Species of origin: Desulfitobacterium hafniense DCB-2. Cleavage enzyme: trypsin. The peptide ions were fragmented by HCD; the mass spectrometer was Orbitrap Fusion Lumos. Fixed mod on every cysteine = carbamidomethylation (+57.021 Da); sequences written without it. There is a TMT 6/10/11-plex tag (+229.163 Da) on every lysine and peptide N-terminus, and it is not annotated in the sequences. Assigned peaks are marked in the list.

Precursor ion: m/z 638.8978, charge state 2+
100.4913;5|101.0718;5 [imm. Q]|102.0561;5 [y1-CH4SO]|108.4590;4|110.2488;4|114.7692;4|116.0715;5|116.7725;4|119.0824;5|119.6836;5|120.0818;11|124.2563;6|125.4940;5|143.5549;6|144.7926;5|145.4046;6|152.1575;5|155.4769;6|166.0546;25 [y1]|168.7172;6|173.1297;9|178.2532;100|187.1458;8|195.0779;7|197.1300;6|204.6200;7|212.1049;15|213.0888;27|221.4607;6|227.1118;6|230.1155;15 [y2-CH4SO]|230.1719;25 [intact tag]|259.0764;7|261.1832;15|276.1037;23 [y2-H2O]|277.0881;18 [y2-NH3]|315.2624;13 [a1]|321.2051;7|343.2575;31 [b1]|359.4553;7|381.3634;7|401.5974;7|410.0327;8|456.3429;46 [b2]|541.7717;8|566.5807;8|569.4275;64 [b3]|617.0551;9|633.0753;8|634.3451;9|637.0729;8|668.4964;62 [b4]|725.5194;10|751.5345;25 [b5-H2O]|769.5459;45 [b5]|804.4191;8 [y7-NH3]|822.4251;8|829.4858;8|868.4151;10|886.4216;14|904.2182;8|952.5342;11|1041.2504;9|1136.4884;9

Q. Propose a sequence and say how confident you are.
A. LILVTLTQM[Oxidation]
Confidence in the match: 0.99